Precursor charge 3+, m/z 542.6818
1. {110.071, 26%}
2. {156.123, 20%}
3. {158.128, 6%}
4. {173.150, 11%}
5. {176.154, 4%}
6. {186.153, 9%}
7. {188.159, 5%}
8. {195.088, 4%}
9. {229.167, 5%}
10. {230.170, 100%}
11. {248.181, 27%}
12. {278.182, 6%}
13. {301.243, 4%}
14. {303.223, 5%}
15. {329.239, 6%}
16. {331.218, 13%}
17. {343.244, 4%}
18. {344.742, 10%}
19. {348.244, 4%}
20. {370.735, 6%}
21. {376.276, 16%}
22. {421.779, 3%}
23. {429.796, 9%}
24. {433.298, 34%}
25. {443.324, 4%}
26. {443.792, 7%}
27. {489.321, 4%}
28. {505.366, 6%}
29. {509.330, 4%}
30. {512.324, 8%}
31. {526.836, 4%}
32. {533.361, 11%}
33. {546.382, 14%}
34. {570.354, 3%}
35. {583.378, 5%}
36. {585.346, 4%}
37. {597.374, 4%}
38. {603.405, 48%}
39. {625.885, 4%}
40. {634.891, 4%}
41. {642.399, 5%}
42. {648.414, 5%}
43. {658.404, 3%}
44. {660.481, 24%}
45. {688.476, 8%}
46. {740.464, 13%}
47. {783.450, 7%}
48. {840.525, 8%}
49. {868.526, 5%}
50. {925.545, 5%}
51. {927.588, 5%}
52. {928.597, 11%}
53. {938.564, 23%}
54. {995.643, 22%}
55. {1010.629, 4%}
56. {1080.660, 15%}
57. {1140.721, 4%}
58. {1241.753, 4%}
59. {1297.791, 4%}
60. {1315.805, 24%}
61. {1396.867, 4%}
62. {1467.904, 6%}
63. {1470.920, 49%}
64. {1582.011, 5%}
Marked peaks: {"376.276": "y1", "433.298": "y2", "546.382": "y3", "603.405": "y4", "740.464": "y5", "370.735": "y5²⁺", "938.564": "y7", "648.414": "y8²⁺", "331.218": "b1", "688.476": "b2", "344.742": "b2²⁺", "443.792": "b4²⁺", "512.324": "b5²⁺", "1080.660": "b6", "597.374": "b7²⁺", "625.885": "b8²⁺", "303.223": "a1", "660.481": "a2", "110.071": "Imm-H", "230.170": "cleaved tag"}
ID: (tmt)-TK(tmt)PTHGIGK(tmt)
Probability: 0.99
Other possibilities: n/a
Mods: a TMT 6/10/11-plex tag on the N-terminus, a TMT 6/10/11-plex tag on K2 and a TMT 6/10/11-plex tag on K9; Elemental formula: C65[13C]12H131N16[15N]3O18; Monoisotopic mass: 1625.0233 Da; Precursor mass error: +0.2 ppm; Matched intensity: 52%; Cleavages seen: 7 of 8; Protein match: Large ribosomal subunit protein mL48 (MRPL48, Q96GC5); Organism: Homo sapiens; Order not fixed by the main ion series: P3-T4

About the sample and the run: Sample species: Homo sapiens. The study measures time-resolved protein secretion of the hepatocyte cell lines HepG2 and HepaRG after acute-phase stimulation with IL1b or IL6, using short serum-free collection windows over several days. It also tests ADAM and matrix metalloprotease inhibitors, such as TAPI-0, for their effect on cell surface shedding. Samples were multiplexed with TMT labels. Recorded for this sample: material: secretome (cell culture supernatant). Proteins were digested with trypsin. The experiment used Q Exactive as its mass spectrometer.